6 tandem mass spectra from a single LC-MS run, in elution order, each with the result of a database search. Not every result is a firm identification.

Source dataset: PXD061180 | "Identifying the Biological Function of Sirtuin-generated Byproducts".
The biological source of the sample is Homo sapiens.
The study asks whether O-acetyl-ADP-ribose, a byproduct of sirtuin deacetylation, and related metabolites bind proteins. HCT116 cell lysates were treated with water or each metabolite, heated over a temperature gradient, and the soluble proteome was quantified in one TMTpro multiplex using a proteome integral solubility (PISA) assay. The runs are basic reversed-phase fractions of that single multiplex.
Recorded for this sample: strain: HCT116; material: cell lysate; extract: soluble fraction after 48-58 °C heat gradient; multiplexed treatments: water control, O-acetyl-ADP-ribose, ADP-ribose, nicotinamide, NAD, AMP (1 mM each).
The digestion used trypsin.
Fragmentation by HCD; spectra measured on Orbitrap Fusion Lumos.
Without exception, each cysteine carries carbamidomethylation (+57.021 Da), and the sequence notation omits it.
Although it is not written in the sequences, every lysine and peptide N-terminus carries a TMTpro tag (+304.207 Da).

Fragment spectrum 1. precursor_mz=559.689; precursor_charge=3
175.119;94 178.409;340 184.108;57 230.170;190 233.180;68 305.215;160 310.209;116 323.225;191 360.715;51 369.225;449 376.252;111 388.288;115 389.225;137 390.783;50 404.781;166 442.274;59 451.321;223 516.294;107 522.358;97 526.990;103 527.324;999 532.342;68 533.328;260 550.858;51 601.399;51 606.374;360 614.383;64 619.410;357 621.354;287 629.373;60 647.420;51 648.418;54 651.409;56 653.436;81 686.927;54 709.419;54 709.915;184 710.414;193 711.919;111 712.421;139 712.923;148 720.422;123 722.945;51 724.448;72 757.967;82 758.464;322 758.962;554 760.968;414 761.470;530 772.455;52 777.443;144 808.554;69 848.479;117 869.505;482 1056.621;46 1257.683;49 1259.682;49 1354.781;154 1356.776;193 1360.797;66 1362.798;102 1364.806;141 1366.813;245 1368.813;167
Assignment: AKPGTYK
Est. probability: 90%
Calculated mass: 1676.0443 Da; Neutral mass: 1676.045 Da
Peaks accounted for: y1 = 451.32, y2 = 614.38, y4 = 772.46, y5 = 869.51, y6^2 = 651.41, b1 = 376.25, b2 = 808.55, b2^2 = 404.78, b5^2 = 532.34, tag ion = 305.22

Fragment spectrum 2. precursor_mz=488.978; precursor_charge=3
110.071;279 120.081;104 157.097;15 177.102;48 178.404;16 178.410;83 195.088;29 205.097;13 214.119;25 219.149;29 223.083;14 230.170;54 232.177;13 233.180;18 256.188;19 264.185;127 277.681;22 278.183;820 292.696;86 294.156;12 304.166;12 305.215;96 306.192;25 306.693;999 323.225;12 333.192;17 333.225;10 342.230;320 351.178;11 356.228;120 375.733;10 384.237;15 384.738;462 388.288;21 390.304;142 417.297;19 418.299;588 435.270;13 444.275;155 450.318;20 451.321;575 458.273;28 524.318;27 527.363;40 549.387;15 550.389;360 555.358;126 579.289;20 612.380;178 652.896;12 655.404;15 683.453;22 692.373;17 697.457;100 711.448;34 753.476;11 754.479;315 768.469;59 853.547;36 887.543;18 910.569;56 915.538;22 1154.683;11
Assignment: IHGVGFVK
Est. probability: 99%
Calculated mass: 1463.9110 Da; Protein: Anoctamin-1 (ANO1, Q5XXA6); Species: Homo sapiens; Neutral mass: 1463.912 Da
Peaks accounted for: y1 = 451.32, y2 = 550.39, y3 = 697.46, y4 = 754.48, y5 = 853.55, y6 = 910.57, y7^2 = 524.32, b1 = 418.30, b2 = 555.36, b2^2 = 278.18, b3 = 612.38, b3^2 = 306.69, b4 = 711.45, b4^2 = 356.23, b5 = 768.47, b5^2 = 384.74, b6 = 915.54, b6^2 = 458.27, b5-18^2 = 375.73, a1 = 390.30, a2 = 527.36, a4 = 683.45, a6 = 887.54, internal-GV = 157.10, internal-GF-28 = 177.10, internal-HG = 195.09, internal-GF = 205.10, internal-GVG = 214.12, internal-HGV = 294.16, internal-VGF = 304.17, internal-HGVG = 351.18, imm. H = 110.07, imm. F = 120.08, tag ion = 305.22

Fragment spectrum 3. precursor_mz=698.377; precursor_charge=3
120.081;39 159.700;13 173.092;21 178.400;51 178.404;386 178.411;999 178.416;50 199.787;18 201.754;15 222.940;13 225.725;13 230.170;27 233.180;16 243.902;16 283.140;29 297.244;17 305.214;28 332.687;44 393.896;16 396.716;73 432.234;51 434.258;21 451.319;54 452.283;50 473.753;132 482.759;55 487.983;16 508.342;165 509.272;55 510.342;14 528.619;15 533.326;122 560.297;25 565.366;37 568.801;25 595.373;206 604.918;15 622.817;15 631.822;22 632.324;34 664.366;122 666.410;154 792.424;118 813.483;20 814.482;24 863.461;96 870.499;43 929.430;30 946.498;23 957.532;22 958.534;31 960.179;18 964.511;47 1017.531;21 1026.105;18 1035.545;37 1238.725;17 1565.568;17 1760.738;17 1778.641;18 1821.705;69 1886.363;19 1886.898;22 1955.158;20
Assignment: EVMQATATSGFASGK
Est. probability: 99%
Calculated mass: 2092.1120 Da; Protein: Isoform 4 of WW domain-containing adapter protein with coiled-coil (WAC, Q9BTA9-5); Species: Homo sapiens; Neutral mass: 2092.109 Da
Peaks accounted for: y1 = 451.32, y2 = 508.34, y3 = 595.37, y4 = 666.41, y5 = 813.48, y6 = 870.50, y7 = 957.53, b1 = 434.26, b2 = 533.33, b3 = 664.37, b4 = 792.42, b5 = 863.46, b6 = 964.51, b7 = 1035.55, b6-18 = 946.50, b7-18 = 1017.53, imm. F = 120.08, tag ion = 305.21

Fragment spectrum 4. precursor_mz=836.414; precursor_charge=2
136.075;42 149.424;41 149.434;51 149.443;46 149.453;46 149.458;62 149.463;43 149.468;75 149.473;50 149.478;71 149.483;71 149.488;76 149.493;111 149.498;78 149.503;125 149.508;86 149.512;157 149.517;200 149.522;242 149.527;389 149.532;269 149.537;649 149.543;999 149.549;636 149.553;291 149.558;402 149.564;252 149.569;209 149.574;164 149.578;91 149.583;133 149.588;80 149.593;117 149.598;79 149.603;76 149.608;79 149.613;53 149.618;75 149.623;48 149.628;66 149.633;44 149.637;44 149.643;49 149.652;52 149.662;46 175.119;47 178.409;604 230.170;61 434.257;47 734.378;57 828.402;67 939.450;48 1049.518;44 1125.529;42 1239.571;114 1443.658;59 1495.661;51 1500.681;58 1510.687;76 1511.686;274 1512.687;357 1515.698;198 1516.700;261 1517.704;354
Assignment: ENWWQYTQGR
Est. probability: 90%
Calculated mass: 1670.8126 Da; Protein: [Pyruvate dehydrogenase [acetyl-transferring]]-phosphatase 1, mitochondrial (PDP1, Q9P0J1); Species: Homo sapiens; Neutral mass: 1670.813 Da
Peaks accounted for: y1 = 175.12, b1 = 434.26, b3 = 734.38, imm. Y = 136.08

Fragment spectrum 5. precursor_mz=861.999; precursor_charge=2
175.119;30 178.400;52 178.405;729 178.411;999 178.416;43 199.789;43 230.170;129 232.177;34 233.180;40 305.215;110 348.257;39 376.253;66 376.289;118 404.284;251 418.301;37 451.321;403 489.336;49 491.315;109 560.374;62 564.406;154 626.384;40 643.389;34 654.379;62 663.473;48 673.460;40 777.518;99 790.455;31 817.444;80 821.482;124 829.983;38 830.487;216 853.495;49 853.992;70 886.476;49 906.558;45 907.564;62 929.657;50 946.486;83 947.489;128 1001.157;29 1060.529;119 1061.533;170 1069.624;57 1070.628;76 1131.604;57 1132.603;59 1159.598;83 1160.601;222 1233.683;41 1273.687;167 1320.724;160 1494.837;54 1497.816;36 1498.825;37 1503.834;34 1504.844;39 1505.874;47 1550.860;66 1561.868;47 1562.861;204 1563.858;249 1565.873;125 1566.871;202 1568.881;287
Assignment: VSYYENVIK
Est. probability: 99%
Calculated mass: 1721.9849 Da; Protein: Tyrosine--tRNA ligase, cytoplasmic (YARS1, P54577); Species: Homo sapiens; Neutral mass: 1721.983 Da
Peaks accounted for: y1 = 451.32, y2 = 564.41, y3 = 663.47, y4 = 777.52, y5 = 906.56, y6 = 1069.62, b1 = 404.28, b2 = 491.32, b3 = 654.38, b4 = 817.44, b5 = 946.49, b6 = 1060.53, b7 = 1159.60, a1 = 376.29, a3 = 626.38, a7 = 1131.60, p-17^2 = 853.50, tag ion = 305.22, p-17^2 isotope = 853.99, a7 isotope = 1132.60

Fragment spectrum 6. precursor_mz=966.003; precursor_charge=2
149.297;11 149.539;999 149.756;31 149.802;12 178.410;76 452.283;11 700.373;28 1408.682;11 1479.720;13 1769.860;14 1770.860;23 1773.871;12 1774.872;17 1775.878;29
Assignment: FAFVEFADQNSVPR
Est. probability: 60%
Neutral mass: 1929.991 Da
Peaks accounted for: y6 = 700.37, y12 = 1408.68, y13 = 1479.72, b1 = 452.28